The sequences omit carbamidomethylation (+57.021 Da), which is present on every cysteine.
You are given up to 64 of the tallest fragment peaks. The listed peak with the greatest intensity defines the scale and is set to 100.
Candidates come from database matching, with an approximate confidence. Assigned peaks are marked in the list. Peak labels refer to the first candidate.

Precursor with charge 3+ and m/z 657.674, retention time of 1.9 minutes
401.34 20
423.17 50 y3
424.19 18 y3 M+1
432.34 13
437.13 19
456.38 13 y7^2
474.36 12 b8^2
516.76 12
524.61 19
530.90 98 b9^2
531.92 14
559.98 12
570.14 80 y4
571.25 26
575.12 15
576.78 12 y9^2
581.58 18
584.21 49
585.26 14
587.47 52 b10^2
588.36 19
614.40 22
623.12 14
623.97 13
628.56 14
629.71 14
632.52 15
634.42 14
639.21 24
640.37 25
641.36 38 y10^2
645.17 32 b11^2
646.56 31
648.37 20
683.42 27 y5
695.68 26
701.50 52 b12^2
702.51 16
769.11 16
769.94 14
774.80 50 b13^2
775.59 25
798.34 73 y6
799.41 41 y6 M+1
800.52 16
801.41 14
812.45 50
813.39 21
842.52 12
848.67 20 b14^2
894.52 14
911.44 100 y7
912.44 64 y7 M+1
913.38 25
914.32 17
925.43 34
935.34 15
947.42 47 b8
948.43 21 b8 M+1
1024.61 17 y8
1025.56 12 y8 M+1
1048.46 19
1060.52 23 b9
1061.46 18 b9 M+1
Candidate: (+26.02)-ALNYTTEQILDLFFEK
ID confidence: 0.35
Other possibilities: anything else (0.65)

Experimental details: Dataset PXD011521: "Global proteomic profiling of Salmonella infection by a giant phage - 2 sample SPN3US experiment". Proteolysis was carried out with trypsin. Measured on LTQ Orbitrap Velos. MS2 resolution: low (0.5 m/z tolerance).